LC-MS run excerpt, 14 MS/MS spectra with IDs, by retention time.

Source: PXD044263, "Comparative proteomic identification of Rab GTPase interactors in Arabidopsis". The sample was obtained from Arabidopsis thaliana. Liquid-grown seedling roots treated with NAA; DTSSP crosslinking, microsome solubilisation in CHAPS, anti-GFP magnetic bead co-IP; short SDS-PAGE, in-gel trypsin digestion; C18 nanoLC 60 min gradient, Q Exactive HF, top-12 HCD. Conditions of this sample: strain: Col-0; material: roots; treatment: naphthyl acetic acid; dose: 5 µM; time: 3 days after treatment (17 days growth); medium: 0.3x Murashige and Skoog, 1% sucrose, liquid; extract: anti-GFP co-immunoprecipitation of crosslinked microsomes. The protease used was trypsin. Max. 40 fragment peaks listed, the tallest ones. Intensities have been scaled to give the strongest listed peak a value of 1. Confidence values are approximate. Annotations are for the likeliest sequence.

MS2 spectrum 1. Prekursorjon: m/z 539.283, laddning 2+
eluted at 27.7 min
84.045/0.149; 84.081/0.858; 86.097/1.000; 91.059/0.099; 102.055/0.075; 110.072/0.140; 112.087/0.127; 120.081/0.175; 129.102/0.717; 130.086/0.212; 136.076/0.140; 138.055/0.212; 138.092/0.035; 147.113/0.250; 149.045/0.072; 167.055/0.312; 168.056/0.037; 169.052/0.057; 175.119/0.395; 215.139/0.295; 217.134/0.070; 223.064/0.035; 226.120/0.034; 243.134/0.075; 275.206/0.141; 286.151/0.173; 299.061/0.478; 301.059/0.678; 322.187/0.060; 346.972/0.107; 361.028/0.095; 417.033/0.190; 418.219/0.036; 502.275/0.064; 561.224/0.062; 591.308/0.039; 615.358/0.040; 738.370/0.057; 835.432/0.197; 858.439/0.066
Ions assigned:
86.097  Imm-L/I
84.081  Imm-K-NH3
129.102  y1-H2O
215.139  a2
147.113  y1
130.086  y1-NH3
835.432  y7
120.081  Imm-F
84.045  Imm-E-H2O
275.206  y2
243.134  b2
102.055  Imm-E
738.370  y6
591.308  y5
418.219  y7²⁺
Proposed peptide: IEPFNSDKK (99%)
Formula: C48H76N12O16; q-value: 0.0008; Order not fixed by the main ion series: I1-E2, N5-D7

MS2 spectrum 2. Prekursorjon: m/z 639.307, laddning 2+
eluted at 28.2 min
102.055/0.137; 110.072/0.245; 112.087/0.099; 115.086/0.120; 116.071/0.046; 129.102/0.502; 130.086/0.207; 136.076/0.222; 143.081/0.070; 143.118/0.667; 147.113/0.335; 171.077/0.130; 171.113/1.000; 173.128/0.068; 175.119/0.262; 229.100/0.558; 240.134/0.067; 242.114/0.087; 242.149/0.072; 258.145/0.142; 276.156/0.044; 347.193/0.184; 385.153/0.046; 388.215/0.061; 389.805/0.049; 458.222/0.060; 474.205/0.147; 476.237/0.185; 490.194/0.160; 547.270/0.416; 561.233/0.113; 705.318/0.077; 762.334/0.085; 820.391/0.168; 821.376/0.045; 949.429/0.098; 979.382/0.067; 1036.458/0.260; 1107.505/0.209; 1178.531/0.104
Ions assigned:
171.113  b2
143.118  a2
129.102  y1-H2O
147.113  y1
1036.458  y9
1107.505  y10
130.086  y1-NH3
258.145  y2-H2O
102.055  Imm-E
115.086  int(AA-CO)
1178.531  y11
112.087  Imm-R-NH3
949.429  y8
242.149  b3
143.081  int(AA)
276.156  y2
Proposed peptide: VAASAMGREEEK (90%)
Formula: C51H88N16O20S; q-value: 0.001; Order not fixed by the main ion series: A5-E10

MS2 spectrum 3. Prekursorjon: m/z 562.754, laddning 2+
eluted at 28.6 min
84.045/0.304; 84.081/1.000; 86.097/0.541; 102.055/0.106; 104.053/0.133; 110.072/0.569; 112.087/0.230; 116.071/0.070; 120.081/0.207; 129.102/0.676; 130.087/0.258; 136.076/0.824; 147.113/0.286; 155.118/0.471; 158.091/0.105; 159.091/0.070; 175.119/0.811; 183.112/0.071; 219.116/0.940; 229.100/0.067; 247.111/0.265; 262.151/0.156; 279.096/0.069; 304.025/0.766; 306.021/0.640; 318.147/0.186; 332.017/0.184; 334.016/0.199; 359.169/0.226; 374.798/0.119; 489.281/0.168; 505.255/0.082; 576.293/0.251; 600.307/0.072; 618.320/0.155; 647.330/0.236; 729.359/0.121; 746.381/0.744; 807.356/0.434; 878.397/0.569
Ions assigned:
219.116  a2
175.119  y1
878.397  y8
807.356  y7
247.111  b2
576.293  y5
647.330  y6
112.087  Imm-R-NH3
318.147  b3
104.053  Imm-M
158.091  y1-NH3
505.255  y4
183.112  b2-CH4SO
229.100  b2-H2O
Proposed peptide: M[+15.9949]VAC[+57.0215]AAAC[+57.0215]VR (99%)
Formula: C43H77N15O14S3; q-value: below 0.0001; Order not fixed by the main ion series: M1-V2, A7-V9

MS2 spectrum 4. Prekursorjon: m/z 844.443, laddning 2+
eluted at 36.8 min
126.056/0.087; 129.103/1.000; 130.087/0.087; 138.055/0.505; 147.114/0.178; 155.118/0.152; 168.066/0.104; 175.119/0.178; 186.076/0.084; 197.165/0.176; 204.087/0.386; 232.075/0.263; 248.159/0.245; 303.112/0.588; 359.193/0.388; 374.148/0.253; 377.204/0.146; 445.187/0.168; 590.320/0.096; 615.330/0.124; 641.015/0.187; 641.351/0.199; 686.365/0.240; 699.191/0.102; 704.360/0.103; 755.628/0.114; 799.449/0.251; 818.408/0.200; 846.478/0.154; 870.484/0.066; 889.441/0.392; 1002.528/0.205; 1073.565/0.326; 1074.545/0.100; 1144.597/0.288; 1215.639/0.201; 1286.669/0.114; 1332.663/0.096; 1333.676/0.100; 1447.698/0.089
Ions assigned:
129.103  y1-H2O
303.112  int(C[+57.0215]AA)
889.441  y8
359.193  y3-H2O
1073.565  y10
1144.597  y11
232.075  int(C[+57.0215]A)
374.148  int(C[+57.0215]AAA)
799.449  b8
248.159  y2
686.365  b7
1002.528  y9
1215.639  y12
818.408  y7
147.114  y1
377.204  y3
615.330  b6
1286.669  y13
704.360  y6
590.320  y5
130.087  y1-NH3
870.484  b9
Proposed peptide: KIC[+57.0215]AAAAIANNNVETK (99%)
Formula: C70H122N22O24S; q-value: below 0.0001; Order not fixed by the main ion series: K1-C3, N12-V13

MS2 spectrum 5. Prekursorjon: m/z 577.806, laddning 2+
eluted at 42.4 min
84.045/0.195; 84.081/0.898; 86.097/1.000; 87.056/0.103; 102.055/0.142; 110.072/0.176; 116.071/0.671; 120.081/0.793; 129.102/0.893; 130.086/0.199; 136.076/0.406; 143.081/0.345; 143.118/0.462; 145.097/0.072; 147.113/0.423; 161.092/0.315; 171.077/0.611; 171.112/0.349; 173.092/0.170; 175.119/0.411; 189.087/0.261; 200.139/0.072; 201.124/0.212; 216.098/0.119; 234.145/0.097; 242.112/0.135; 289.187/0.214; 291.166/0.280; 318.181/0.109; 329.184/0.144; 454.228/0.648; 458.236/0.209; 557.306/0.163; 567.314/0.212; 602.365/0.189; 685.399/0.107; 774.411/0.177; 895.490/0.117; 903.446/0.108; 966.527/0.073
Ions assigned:
86.097  Imm-L/I
84.081  Imm-K-NH3
129.102  y1-H2O
454.228  y4
171.077  b2-H2O
147.113  y1
136.076  Imm-Y
161.092  a2
291.166  y3
189.087  b2
567.314  y5
130.086  y1-NH3
329.184  int(TNL)
242.112  b3-H2O
895.490  y8
87.056  Imm-N
234.145  y2
966.527  y9
Proposed peptide: STATNLIYGSK (99%)
Formula: C50H83N13O18; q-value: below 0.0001; Order not fixed by the main ion series: S1-T2, T4-L6

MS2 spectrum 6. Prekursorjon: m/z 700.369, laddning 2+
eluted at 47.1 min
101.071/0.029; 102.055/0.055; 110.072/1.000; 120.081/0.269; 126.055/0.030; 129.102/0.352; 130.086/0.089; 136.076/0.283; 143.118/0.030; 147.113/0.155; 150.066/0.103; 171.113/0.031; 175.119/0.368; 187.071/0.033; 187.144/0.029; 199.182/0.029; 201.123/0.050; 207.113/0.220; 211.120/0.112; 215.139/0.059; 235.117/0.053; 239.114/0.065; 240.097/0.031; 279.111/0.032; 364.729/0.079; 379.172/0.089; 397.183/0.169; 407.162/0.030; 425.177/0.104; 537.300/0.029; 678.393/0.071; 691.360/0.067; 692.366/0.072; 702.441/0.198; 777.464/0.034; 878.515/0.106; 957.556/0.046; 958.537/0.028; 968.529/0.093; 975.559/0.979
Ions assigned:
110.072  Imm-H
975.559  y9
175.119  y1
120.081  Imm-F
397.183  a4
211.120  int(TH-CO)
878.515  y8
425.177  b4
678.393  y6
691.360  precursor-H2O²⁺
239.114  int(TH)
102.055  Imm-E
235.117  int(HP)
201.123  int(TV)
957.556  y9-H2O
777.464  y7
187.071  b2
171.113  int(VA)
407.162  b4-H2O
143.118  int(VA-CO)
958.537  y9-NH3
Proposed peptide: GETHPTVASVFVR (99%)
Formula: C62H98N18O19; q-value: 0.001; Order not fixed by the main ion series: G1-E2, T3-H4, A8-V12

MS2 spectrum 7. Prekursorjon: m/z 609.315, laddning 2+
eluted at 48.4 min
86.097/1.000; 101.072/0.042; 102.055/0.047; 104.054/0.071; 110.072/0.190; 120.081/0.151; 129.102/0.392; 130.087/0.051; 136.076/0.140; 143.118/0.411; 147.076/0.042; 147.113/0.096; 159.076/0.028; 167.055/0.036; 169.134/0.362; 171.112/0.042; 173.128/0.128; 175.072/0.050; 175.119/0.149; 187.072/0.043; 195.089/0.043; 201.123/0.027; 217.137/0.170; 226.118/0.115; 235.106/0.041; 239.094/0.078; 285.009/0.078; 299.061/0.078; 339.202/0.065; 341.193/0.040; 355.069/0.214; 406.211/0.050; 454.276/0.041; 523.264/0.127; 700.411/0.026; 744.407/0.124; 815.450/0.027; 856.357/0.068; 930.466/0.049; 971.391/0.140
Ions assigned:
86.097  Imm-L/I
129.102  y1-H2O
744.407  y7
147.113  y1
104.054  Imm-M
339.202  int(PQL)
130.087  y1-NH3
175.072  b2
406.211  y4
930.466  y9
101.072  Imm-Q
147.076  a2
815.450  y8
201.123  y2-NH3
Proposed peptide: SSIDAPQLMGAK (99%)
Formula: C51H88N14O18S; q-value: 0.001; Order not fixed by the main ion series: P6-L8, M9-A11

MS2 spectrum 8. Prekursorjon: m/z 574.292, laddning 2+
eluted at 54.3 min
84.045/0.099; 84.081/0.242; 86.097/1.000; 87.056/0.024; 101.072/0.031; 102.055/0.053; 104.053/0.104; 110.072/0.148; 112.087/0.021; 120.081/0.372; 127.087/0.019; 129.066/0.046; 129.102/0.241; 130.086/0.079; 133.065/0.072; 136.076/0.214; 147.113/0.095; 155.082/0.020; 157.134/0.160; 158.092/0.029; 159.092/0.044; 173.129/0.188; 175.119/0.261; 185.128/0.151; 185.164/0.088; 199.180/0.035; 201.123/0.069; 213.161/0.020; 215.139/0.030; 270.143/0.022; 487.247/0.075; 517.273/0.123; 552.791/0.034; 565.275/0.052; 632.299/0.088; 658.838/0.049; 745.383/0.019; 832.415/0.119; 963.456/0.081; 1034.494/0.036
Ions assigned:
86.097  Imm-L/I
175.119  y1
173.129  int(SI-CO)
157.134  a2
185.128  b2
517.273  y4
832.415  y7
104.053  Imm-M
632.299  y5
963.456  y8
201.123  int(SI)
1034.494  y9
158.092  y1-NH3
87.056  Imm-N
112.087  Imm-R-NH3
745.383  y6
Proposed peptide: IAMSIDINDR (99%)
Formula: C47H82N14O17S; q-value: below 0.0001; Order not fixed by the main ion series: I7-D9

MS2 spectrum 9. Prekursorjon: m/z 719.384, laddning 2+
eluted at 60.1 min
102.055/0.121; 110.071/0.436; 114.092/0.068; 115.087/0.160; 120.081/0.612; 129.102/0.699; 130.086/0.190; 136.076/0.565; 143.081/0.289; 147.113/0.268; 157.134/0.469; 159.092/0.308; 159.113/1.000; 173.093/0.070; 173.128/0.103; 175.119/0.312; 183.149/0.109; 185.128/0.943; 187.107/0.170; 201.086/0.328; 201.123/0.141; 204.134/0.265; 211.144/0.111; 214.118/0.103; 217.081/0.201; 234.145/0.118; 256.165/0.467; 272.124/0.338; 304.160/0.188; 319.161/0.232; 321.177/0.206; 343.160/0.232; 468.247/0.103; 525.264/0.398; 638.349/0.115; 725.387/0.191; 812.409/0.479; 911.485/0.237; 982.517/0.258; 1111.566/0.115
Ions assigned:
159.113  int(VS-CO)
185.128  b2
129.102  y1-H2O
120.081  Imm-F
812.409  y8
157.134  a2
256.165  b3
525.264  y5
272.124  int(AAE)
201.086  int(AE)
143.081  int(AA)
147.113  y1
982.517  y10
911.485  y9
343.160  int(AAAE)
321.177  y3
725.387  y7
130.086  y1-NH3
187.107  int(VS)
115.087  int(AA-CO)
201.123  int(SL)
102.055  Imm-E
234.145  y2
638.349  y6
1111.566  y11
214.118  int(AAA)
173.128  int(SL-CO)
468.247  y4
173.093  int(AE-CO)
Proposed peptide: IAAAEAVSSLGFSSK (99%)
Formula: C63H104N16O22; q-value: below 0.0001; Order not fixed by the main ion series: I1-A2

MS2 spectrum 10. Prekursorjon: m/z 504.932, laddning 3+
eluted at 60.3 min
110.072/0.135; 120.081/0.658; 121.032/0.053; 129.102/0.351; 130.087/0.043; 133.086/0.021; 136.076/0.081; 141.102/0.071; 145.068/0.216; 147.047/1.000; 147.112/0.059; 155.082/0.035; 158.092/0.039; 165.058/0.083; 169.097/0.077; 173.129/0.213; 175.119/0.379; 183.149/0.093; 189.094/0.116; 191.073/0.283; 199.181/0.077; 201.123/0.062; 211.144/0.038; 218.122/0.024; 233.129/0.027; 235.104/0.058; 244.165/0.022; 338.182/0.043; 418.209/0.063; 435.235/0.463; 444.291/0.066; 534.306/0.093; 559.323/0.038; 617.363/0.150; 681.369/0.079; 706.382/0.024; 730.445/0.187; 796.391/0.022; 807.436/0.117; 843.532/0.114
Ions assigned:
120.081  Imm-F
435.235  y3
175.119  y1
534.306  y4
136.076  Imm-Y
681.369  y5
418.209  y3-NH3
338.182  y2
158.092  y1-NH3
218.122  y3²⁺
796.391  y6
Proposed peptide: LKSPGFSDFVPYR (98%)
Formula: C72H105N17O19; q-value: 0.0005; Order not fixed by the main ion series: L1-S7

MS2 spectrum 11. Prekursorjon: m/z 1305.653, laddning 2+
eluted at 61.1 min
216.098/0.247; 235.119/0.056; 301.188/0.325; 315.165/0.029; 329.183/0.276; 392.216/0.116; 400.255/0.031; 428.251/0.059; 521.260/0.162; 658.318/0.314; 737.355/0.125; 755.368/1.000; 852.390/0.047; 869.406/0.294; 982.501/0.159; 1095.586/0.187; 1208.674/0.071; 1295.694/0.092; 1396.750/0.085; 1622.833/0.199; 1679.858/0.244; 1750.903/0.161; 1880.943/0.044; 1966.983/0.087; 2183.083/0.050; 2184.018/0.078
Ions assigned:
755.368  y7
301.188  a4
658.318  y6
869.406  y8
329.183  b4
216.098  b3
1679.858  y16
1622.833  y15
1095.586  y10
521.260  y5
1750.903  y17
982.501  y9
737.355  y7-H2O
392.216  y4
1295.694  y12
1966.983  y19
1396.750  y13
1208.674  y11
428.251  b5
235.119  int(PH)
2183.083  y21
852.390  y8-NH3
400.255  a5
Proposed peptide: SAGIVTDSEAGPETSLLLNPHEGSTK (99%)
Formula: C110H180N30O43; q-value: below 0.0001; Order not fixed by the main ion series: S1-G3, T6-D7, S8-E9, P12-E13, G23-K26

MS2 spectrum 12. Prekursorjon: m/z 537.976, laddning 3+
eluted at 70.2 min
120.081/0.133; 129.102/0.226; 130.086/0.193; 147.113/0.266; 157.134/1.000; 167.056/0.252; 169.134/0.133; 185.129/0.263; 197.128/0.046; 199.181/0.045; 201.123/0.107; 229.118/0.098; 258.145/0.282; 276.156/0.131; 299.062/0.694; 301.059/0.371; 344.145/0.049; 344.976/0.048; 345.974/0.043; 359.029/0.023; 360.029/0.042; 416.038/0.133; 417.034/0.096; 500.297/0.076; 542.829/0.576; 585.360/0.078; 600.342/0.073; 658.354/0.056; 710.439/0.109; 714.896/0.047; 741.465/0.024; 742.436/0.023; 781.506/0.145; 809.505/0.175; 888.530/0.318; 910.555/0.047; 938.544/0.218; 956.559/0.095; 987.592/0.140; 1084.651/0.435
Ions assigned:
157.134  a2
542.829  y9²⁺
1084.651  y9
888.530  y7
258.145  y2-H2O
147.113  y1
185.129  b2
129.102  y1-H2O
130.086  y1-NH3
987.592  y8
120.081  Imm-F
169.134  int(PV-CO)
276.156  y2
710.439  int(PVFRPL)
201.123  int(LD-CO)
229.118  int(LD)
585.360  y5
500.297  int(PVFR)
600.342  y10²⁺
344.145  int(LDD)
197.128  int(PV)
741.465  y6
Proposed peptide: ALLDDPVFRPLVEK (99%)
Formula: C75H122N18O21; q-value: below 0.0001; Order not fixed by the main ion series: A1-L2, L3-D4, P10-V12

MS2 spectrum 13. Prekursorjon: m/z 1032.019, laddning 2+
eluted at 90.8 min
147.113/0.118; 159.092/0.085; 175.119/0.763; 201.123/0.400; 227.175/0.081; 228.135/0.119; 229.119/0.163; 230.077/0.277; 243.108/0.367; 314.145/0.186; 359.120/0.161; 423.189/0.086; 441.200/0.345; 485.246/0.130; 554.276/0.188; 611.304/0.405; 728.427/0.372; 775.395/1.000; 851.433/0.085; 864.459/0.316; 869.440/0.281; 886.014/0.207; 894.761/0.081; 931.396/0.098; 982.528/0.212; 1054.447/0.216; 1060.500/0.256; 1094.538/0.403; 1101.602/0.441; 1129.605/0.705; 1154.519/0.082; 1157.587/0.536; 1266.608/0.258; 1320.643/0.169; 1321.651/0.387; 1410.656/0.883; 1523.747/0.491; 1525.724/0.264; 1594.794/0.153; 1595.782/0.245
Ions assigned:
1410.656  y11
175.119  y1
1523.747  y12
1266.608  y9
1054.447  y7
314.145  int(NQA)
1594.794  y13
159.092  Imm-W
227.175  b2
Proposed peptide: LINQALGSLVQC[+57.0215]FEWER (90%)
Formula: C92H143N25O27S; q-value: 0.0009; Order not fixed by the main ion series: N3-Q4, G7-S8, L9-V10, Q11-E16

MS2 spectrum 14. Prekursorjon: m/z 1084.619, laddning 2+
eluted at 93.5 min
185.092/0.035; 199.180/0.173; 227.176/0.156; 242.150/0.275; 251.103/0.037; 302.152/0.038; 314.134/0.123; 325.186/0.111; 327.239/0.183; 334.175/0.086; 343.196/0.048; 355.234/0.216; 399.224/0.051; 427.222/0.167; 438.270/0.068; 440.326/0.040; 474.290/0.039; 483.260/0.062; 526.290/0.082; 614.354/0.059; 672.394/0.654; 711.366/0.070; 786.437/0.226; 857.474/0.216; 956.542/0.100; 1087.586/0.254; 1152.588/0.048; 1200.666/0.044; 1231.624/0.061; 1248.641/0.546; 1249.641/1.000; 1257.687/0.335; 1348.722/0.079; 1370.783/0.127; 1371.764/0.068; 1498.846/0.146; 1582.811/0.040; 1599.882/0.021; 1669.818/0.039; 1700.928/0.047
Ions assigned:
672.394  y6
1257.687  y12
242.150  int(LAG)
1087.586  y10
786.437  y7
355.234  b4
857.474  y8
327.239  a4
199.180  a2
427.222  int(PTDL)
227.176  b2
1370.783  y13
314.134  int(PTD)
956.542  y9
526.290  int(PTDLV)
343.196  int(AGLT)
1700.928  y17
1200.666  y11
474.290  y4
302.152  int(GIM)
1599.882  y16
Proposed peptide: ILAGLTTGALGIMVANPTDLVK (99%)
Formula: C97H170N24O29S; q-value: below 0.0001; Order not fixed by the main ion series: A3-G4, T7-A9, P17-T18, D19-K22